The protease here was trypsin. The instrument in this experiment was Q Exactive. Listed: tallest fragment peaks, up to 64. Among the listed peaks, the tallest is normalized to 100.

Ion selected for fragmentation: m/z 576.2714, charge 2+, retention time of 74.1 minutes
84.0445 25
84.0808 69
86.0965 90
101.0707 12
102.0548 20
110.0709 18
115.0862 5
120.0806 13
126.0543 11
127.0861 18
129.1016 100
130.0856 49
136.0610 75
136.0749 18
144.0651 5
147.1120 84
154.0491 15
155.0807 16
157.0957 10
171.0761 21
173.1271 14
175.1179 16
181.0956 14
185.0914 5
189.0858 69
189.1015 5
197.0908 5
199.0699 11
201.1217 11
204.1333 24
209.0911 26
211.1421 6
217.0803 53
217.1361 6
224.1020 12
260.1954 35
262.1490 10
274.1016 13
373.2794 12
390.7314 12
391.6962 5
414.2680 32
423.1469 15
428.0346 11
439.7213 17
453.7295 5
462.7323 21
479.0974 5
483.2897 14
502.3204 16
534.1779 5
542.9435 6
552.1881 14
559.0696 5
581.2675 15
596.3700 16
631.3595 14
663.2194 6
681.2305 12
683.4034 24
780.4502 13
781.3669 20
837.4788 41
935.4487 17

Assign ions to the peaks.
y1 147.11, y2 204.13, y4 414.27, y5 581.27, y8²⁺ 439.72, y9 935.45, b2 217.08, b3 274.10, y1-H2O 129.10, y1-NH3 130.09, y5-H3PO4 483.29, y6-H3PO4 596.37, y7-H3PO4 683.40, y8-H3PO4 780.45, y8-H3PO4²⁺ 390.73, y9-H3PO4 837.48, b2-H2O 199.07, a2 189.09, GP-CO internal 127.09, GP internal 155.08, PS-CO internal 157.10, SL-CO internal 173.13, PS internal 185.09, SL internal 201.12, PL internal 211.14, E-H2O immonium 84.04, K-NH3 immonium 84.08, L/I immonium 86.10, E immonium 102.05

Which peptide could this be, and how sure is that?
1. SEGPSLS[Phospho]PLGK: 99%

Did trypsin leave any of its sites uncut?
The peptide contains none.

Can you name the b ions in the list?
b2 and b3.